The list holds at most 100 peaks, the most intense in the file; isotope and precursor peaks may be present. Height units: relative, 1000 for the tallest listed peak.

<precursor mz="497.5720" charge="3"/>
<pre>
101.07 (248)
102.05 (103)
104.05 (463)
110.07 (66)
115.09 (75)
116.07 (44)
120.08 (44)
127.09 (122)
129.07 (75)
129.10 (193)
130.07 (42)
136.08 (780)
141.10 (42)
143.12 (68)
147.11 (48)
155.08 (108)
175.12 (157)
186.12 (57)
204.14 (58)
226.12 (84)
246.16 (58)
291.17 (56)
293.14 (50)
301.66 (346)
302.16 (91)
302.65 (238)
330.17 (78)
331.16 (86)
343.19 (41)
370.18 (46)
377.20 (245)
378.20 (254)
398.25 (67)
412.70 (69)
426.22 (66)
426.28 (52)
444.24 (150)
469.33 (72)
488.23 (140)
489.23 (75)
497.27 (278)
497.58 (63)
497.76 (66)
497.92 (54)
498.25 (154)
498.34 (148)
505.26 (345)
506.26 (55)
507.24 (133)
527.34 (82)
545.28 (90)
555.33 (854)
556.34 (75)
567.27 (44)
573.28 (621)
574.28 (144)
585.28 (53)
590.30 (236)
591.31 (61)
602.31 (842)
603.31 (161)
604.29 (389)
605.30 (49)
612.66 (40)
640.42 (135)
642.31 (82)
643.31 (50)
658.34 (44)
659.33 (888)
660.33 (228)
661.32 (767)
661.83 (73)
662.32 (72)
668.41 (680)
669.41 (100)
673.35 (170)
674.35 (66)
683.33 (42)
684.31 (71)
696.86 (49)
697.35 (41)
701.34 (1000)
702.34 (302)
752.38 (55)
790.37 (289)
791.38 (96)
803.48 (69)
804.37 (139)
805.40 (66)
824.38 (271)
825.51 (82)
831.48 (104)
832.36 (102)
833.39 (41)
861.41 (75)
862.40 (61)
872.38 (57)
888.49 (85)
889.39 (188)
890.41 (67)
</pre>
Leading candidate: RWTEQMGPQMAR (0.99)
Modifications: none; Chemical formula: C62H99N21O18S2; Calculated monoisotopic mass: 1489.6918 Da; Mass error: +1.6 ppm; Explained intensity: 50%; Bonds covered: 10 of 11; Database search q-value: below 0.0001; Protein: Sun protein (Amuc_0561, B2UP28); Residues: 150-161; Residues whose order the peaks leave open: R1-W2
Annotation:
ion	m/z
b5	701.34
y6	659.33
y5	602.31
b4	573.28
M immonium	104.05
y5²⁺	301.66
y4	505.26
b5 iso1	702.34
y7	790.37
Q immonium	101.07
y3	377.20
y6 iso1	660.33
b7	889.39
a5	673.35
y5 iso1	603.31
y1	175.12
b3	444.24
b4 iso1	574.28
y4-NH3	488.23
internal GP-CO	127.09
internal GP	155.08
E immonium	102.05
y7 iso1	791.38
y5²⁺ iso1	302.16
a4	545.28
internal PQ	226.12
y6-NH3	642.31
y6²⁺	330.17
a7	861.41
b5-NH3	684.31
a5 iso1	674.35
y2	246.16
b7-NH3	872.38
y4 iso1	506.26
y5-NH3	585.28
y5-NH3²⁺	293.14
y6-NH3 iso1	643.31
b5-H2O	683.33
b2	343.19
Probable second peptide in the scan: GRIVEIYGPESSGK/3 at m/z 497.93, with y1 147.11, y2 204.14, y3 291.17, y4 378.20, b4 426.28, y5 507.24, b5 555.33, y6 604.29, y7 661.32, b6 668.41, y8 824.38, b7 831.48, b8 888.49

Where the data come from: The sample is from Akkermansia muciniphila ATCC BAA-835. Proteolytic enzyme: trypsin. MS instrument: Orbitrap Exploris 480 | fragmentation: HCD.